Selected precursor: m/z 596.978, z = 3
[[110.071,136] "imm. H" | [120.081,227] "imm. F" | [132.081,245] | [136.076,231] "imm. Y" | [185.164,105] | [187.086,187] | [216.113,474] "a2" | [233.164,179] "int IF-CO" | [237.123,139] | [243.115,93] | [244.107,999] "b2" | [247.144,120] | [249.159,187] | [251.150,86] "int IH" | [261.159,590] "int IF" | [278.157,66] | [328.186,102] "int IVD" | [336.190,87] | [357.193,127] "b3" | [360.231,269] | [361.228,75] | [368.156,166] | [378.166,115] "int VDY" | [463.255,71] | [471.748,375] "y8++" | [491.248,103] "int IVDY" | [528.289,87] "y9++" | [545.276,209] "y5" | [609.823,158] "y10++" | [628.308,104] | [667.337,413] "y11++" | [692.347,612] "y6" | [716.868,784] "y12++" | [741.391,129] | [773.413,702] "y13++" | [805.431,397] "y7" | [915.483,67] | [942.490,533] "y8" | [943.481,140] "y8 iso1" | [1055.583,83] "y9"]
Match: GWIVDYIHIFGQGQR - confident
Mods: none
Formula: C84H121N23O21
Calculated mass: 1787.9107 Da
Explained intensity: 79%
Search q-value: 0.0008
Measured neutral mass: 1787.912 Da

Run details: Experimental condition: run type: standard; material: synthetic tryptic peptide pool. For these measurements the instrument was Orbitrap Fusion ETD and fragmentation was done by HCD. No biological sample was used; the peptides were synthesised.